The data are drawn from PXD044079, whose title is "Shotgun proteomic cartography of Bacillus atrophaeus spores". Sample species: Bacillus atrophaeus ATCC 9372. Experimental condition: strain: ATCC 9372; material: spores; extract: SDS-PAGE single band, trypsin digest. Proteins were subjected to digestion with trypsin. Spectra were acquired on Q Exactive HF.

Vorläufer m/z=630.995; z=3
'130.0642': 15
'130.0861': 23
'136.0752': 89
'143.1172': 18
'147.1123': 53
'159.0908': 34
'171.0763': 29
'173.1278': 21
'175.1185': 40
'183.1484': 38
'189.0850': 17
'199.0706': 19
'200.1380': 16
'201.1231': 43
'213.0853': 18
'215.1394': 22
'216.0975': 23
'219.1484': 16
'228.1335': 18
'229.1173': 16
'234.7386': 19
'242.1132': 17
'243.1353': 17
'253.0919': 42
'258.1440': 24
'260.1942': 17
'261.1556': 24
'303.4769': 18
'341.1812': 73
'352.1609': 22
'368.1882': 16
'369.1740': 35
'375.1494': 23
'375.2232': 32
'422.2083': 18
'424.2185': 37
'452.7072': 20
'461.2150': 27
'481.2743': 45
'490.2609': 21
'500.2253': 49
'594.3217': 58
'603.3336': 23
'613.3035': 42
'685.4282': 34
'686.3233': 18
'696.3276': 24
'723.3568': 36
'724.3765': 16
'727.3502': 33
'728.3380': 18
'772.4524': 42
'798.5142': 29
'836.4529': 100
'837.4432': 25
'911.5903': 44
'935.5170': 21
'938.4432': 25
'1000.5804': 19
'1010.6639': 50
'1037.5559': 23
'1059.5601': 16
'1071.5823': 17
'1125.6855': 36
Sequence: HSFQLNQTVLEGLYGGK
ID confidence: secure
Elemental formula: C85H131N23O26; Calculated mass: 1889.9636 Da; Explained intensity: 31%; Cleavages seen: 10 of 16; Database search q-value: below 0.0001; Neutral mass: 1889.963 Da; Order taken from the database: H1-Q4, Q7-T8, G12-L13
What each peak is: y1+ at 147.1123; y3+ at 261.1556; y4+ at 424.2185; y6+ at 594.3217; y7+ at 723.3568; y8+ at 836.4529; y9+ at 935.5170; b4+ at 500.2253; b5+ at 613.3035; b6+ at 727.3502; y1-NH3+ at 130.0861; b8-H2O+ at 938.4432; imm(Y) at 136.0752